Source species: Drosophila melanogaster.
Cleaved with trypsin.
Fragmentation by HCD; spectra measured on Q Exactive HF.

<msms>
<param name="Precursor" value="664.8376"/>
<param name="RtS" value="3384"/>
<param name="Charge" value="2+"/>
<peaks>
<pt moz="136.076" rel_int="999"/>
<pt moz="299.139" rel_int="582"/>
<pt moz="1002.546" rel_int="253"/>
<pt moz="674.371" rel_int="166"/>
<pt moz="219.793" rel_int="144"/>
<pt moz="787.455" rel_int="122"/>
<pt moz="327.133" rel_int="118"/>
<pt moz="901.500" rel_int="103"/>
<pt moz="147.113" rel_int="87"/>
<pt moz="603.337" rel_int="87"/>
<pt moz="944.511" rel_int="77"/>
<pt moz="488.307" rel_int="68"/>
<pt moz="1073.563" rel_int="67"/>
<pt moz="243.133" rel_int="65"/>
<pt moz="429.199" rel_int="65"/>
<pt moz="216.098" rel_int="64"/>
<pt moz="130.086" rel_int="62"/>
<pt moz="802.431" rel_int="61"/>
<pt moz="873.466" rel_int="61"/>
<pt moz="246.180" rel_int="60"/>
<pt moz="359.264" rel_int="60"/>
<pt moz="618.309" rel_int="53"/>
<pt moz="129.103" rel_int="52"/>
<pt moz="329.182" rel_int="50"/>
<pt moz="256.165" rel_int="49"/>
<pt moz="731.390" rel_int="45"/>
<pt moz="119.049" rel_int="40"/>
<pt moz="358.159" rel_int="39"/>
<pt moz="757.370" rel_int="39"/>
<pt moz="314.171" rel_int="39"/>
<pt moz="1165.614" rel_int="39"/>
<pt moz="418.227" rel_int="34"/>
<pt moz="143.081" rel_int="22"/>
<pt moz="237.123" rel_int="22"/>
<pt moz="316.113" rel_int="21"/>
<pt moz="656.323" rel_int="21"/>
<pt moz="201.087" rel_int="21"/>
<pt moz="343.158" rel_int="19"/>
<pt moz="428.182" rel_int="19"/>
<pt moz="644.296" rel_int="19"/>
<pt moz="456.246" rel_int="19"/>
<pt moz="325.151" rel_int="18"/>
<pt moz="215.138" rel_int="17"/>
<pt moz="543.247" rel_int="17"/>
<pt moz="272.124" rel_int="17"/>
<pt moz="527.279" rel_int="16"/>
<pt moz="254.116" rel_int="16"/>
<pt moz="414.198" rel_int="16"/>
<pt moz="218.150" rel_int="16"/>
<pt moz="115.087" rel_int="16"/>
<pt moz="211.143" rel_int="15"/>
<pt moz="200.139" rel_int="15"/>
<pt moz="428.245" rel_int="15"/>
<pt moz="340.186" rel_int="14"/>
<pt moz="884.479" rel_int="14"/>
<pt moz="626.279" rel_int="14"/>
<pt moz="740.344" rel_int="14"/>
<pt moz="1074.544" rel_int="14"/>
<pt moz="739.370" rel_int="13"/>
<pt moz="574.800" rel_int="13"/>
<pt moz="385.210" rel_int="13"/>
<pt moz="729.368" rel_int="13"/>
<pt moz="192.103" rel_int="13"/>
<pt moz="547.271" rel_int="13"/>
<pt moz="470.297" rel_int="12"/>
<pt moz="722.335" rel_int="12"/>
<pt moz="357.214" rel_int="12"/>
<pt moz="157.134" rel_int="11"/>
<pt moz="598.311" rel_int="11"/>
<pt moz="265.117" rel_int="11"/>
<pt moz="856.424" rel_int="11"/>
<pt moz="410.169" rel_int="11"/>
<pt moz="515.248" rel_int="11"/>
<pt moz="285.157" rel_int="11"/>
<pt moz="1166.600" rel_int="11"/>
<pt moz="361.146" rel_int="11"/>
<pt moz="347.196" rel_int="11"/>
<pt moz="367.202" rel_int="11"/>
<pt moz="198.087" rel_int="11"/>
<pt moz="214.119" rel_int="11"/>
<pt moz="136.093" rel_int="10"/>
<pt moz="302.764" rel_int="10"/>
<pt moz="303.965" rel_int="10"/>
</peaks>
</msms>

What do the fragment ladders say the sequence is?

From precursor m/z 664.8376 and charge 2+, the neutral mass comes to 1327.661 Da.

y ladder (C-terminus first), start = water + proton (19.018):
y1 147.113: +128.095 = K
y2 246.180: +99.067 = V
y3 359.264: +113.084 = L/I
y4 488.307: +129.043 = E
y5 603.337: +115.030 = D
y6 674.371: +71.034 = A
y7 787.455: +113.084 = L/I
y8 901.500: +114.045 = N
y9 1002.546: +101.046 = T
y10 1165.614: +163.068 = Y
The gap from the last y ion to the whole peptide (MH+) is 163.05, which corresponds to Y

b series (read from the N-terminus; start 1.007, a proton):
b2 327.133: +326.126 = perhaps Y + Y
b3 428.182: +101.049 = T

matched_peptide = YYTNLADELVK; calculated_mass = 1327.666 Da. The ladders do not distinguish L from I.

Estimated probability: 0.99
Explained peaks: 136.076 -> imm. Y, 299.139 -> a2, 1002.546 -> y9, 674.371 -> y6, 787.455 -> y7, 327.133 -> b2, 901.500 -> y8, 147.113 -> y1, 603.337 -> y5, 488.307 -> y4, 243.133 -> EL internal, 429.199 -> LADE internal, 216.098 -> TN internal, 130.086 -> y1-NH3, 246.180 -> y2, 359.264 -> y3, 129.103 -> y1-H2O, 329.182 -> TNL internal, 358.159 -> DEL internal, 1165.614 -> y10, 237.123 -> YT-CO internal, 316.113 -> ADE internal, 656.323 -> parent-NH3++, 428.182 -> b3, 215.138 -> EL-CO internal, 414.198 -> NLAD internal, 884.479 -> y8-NH3, 574.800 -> y10-NH3++, 470.297 -> y4-H2O, 265.117 -> YT internal, 410.169 -> b3-H2O, 198.087 -> TN-H2O internal
Another precursor seems to contribute: AALEAAAIAEAEAK/2 at m/z 664.86, with 143.081 -> b2, 218.150 -> y2, 256.165 -> b3, 385.210 -> b4, 418.227 -> y4, 456.246 -> b5, 527.279 -> b6, 547.271 -> y5, 618.309 -> y6, 731.390 -> y7, 802.431 -> y8, 873.466 -> y9